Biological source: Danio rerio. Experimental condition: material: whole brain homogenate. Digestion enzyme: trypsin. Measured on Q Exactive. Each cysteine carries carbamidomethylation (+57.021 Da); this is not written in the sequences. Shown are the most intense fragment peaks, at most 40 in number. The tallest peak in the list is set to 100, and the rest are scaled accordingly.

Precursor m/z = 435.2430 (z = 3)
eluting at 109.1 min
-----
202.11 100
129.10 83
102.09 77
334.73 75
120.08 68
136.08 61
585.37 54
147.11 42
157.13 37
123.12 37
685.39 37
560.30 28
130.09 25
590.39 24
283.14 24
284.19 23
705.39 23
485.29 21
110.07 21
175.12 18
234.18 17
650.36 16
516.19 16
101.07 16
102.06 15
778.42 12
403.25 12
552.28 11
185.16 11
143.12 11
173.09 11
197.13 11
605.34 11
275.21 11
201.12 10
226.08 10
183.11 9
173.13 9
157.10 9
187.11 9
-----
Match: SPDTDVVTTLKK
Confidence: 0.90
Theoretical neutral mass: 1302.7031 Da
Error: +3.1 ppm
Cleavages seen: 4 of 11
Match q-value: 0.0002
Source protein: Eukaryotic translation initiation factor 5B (eif5b, A0A8M1QHW9)
Location: 746-757
Order not shown by the fragments: S1-D5, T8-L10
Interpreted peaks:
ion	m/z
y1-H2O	129.10
y1-NH3	130.09
y1	147.11
a2	157.10
y2	275.21
b5	516.19
y5	590.39